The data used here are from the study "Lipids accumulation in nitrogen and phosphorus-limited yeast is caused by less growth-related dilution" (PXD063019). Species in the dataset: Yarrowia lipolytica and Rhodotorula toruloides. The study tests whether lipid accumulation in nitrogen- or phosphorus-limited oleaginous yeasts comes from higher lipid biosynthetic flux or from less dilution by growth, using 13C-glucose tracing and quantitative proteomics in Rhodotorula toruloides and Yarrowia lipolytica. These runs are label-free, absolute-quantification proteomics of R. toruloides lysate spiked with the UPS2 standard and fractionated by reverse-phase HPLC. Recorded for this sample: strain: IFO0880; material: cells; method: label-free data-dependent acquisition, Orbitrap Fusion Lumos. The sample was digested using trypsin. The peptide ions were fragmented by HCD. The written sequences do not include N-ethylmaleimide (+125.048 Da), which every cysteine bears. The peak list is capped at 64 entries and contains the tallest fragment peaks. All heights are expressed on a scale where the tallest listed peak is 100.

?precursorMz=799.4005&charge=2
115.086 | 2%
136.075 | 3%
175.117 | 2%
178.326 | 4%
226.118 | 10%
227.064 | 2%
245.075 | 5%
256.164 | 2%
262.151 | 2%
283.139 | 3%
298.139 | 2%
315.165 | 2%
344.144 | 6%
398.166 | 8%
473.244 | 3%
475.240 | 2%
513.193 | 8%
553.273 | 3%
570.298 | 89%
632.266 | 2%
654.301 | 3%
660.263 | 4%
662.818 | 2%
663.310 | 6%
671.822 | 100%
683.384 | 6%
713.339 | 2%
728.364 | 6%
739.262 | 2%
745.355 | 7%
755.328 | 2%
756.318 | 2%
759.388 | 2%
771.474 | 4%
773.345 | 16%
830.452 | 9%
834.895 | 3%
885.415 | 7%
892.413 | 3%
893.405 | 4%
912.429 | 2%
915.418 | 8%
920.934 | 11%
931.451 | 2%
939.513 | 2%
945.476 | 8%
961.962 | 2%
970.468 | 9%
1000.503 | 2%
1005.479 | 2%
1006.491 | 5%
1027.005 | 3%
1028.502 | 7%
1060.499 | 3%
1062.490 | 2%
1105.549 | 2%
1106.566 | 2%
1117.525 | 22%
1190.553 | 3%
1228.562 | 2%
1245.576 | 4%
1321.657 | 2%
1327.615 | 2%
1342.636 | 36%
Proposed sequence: AAIPQGDDFIPPNSR (prob. 0.99)
Modified residues: none | Formula: C70H108N20O23 | Share of listed intensity explained: 72% | Neutral mass: 1596.786 Da | Order taken from the database: P12-N13
Interpreted peaks:
- 115.086: a2+
- 175.117: y1+
- 226.118: internal PQ
- 256.164: b3+
- 262.151: y2+
- 283.139: internal PQG
- 398.166: internal PQGD
- 473.244: y4+
- 513.193: internal PQGDD
- 553.273: y5-NH3+
- 570.298: y5+
- 660.263: internal PQGDDF
- 662.818: y12-H2O++
- 663.310: y12-NH3++
- 671.822: y12++
- 683.384: y6+
- 728.364: y13++
- 830.452: y7+
- 915.418: b9+
- 945.476: y8+
- 1000.503: a10+
- 1028.502: b10+
- 1060.499: y9+
- 1117.525: y10+
- 1228.562: y11-NH3+
- 1245.576: y11+
- 1342.636: y12+